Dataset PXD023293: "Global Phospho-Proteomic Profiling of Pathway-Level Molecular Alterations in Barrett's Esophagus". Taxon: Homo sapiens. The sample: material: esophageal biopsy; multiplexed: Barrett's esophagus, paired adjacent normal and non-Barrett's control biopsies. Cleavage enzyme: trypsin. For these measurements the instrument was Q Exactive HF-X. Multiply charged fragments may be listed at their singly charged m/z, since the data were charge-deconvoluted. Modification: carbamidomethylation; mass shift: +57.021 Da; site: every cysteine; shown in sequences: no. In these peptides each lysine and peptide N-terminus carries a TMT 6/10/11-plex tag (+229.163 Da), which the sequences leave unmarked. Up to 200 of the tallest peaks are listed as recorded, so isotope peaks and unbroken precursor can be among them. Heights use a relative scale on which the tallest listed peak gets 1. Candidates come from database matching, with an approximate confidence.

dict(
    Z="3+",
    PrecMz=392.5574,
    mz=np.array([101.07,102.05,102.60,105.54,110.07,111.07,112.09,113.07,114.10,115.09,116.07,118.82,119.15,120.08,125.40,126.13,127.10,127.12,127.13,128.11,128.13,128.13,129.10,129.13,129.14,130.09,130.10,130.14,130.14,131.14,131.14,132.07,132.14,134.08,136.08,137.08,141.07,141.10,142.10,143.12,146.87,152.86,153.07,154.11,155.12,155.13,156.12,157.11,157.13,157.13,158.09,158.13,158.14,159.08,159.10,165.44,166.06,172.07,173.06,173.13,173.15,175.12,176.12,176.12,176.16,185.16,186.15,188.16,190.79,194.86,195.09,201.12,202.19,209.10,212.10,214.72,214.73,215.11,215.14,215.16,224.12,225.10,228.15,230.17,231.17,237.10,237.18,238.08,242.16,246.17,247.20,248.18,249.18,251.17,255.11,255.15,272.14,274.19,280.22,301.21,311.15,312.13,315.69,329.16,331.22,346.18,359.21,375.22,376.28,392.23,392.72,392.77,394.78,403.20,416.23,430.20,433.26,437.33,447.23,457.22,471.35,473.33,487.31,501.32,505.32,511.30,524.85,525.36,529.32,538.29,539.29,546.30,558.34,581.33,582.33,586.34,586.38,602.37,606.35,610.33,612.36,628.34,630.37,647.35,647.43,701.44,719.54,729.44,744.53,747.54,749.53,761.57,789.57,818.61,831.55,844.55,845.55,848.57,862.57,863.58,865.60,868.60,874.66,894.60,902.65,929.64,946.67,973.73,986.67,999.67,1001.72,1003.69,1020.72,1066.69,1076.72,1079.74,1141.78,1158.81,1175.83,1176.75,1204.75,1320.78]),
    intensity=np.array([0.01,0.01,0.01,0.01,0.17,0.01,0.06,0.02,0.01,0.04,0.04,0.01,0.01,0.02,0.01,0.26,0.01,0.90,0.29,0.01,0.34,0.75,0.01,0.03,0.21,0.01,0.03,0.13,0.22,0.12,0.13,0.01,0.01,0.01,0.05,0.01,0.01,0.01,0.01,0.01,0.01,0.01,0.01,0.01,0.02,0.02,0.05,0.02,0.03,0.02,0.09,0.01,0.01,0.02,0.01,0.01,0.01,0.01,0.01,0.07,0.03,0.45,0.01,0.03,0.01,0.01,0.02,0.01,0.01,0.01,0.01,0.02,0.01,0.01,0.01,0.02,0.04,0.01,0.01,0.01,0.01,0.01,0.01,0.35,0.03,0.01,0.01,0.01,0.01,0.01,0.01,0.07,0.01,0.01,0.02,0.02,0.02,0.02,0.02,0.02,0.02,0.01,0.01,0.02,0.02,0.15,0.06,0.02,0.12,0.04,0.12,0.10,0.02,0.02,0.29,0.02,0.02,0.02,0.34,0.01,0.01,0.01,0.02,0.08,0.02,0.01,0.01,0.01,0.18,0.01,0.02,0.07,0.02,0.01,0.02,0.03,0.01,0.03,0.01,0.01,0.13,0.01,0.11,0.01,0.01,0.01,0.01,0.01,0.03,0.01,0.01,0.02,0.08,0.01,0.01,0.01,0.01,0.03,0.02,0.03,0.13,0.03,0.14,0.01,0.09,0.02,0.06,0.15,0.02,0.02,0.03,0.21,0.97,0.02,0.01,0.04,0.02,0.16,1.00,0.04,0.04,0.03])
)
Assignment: EGITVTGNR
P(correct): 0.99
Formula: C46[13C]4H87N14[15N]O17 | Bonds covered: 7 of 8 | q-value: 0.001 | Source protein: Guanylate-binding protein 6 (GBP6, Q6ZN66) | Residues: 283-291 | Taxon: Homo sapiens | Precursor neutral mass: 1174.650 Da | Order not shown by the fragments: G7-N8
Marked peaks:
* 102.05 = E immonium
* 112.09 = R-NH3 immonium
* 126.13 = reporter ion
* 127.12 = reporter ion
* 127.13 = reporter ion
* 128.13 = reporter ion
* 128.13 = reporter ion
* 129.13 = reporter ion
* 129.14 = reporter ion
* 130.14 = reporter ion
* 130.14 = reporter ion
* 131.14 = reporter ion
* 131.14 = reporter ion
* 132.14 = reporter ion isotope
* 157.11 = y1-H2O
* 158.09 = y1-NH3
* 175.12 = y1
* 176.12 = y1 isotope
* 215.11 = y4-H2O++
* 224.12 = y4++
* 230.17 = tag ion
* 231.17 = tag ion isotope
* 272.14 = y2-NH3
* 329.16 = y3-NH3
* 331.22 = a1
* 346.18 = y3
* 359.21 = b1
* 416.23 = b2
* 430.20 = y4-NH3
* 447.23 = y4
* 501.32 = a3
* 529.32 = b3
* 546.30 = y5
* 602.37 = a4
* 612.36 = b4-H2O
* 630.37 = b4
* 647.35 = y6
* 701.44 = a5
* 729.44 = b5